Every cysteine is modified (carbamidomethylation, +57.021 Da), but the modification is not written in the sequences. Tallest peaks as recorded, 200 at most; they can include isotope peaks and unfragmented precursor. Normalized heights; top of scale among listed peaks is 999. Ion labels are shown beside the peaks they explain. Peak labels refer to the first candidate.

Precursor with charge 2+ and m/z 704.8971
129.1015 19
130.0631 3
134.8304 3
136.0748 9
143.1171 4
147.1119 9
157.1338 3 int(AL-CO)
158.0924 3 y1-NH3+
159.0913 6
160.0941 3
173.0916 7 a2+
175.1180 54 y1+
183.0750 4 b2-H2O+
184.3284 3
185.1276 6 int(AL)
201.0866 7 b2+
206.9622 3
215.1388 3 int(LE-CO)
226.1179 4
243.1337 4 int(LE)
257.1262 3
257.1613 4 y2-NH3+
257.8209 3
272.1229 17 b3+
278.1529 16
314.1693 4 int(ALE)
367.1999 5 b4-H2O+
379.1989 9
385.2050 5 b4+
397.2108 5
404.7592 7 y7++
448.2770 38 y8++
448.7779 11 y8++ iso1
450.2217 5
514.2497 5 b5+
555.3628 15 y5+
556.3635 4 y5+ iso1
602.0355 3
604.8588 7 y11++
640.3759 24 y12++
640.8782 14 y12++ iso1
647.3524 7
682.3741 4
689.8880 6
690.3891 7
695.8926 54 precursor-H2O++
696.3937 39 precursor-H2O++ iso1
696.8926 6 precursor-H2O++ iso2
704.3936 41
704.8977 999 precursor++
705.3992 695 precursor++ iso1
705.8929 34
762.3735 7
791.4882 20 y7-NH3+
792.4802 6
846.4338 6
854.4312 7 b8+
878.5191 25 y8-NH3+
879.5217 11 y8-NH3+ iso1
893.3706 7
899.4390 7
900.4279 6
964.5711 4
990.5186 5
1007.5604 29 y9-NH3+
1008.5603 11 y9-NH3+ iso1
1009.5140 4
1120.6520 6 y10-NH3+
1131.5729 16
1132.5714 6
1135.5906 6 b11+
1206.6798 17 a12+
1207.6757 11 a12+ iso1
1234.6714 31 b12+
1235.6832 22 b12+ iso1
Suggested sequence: EAALESPRPALVR
How sure: 99%
Modified residues: none | Elemental formula: C61H105N19O19 | Calculated monoisotopic mass: 1407.7834 Da | Precursor error: -2.7 ppm | Backbone bonds with an ion: 9 of 12 | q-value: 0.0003 | Protein match: Na(+)/H(+) exchange regulatory cofactor NHE-RF1 (NHERF1, O14745) | Location: 275-287 | Protein's organism: Homo sapiens | Precursor neutral mass: 1407.780 Da | Specificity: one end was not made by the enzyme | Residues the ladder does not order: P7-R8, P9-L11

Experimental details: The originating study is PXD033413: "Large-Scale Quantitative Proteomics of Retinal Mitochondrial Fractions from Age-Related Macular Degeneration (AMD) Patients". The material is from Homo sapiens. The sample: material: retinal pigment epithelium, organelle-enriched fraction; clinical group: no AMD (Minnesota Grading System stage 1). Protein digestion was performed with trypsin. The peptides were measured on Orbitrap Fusion Lumos.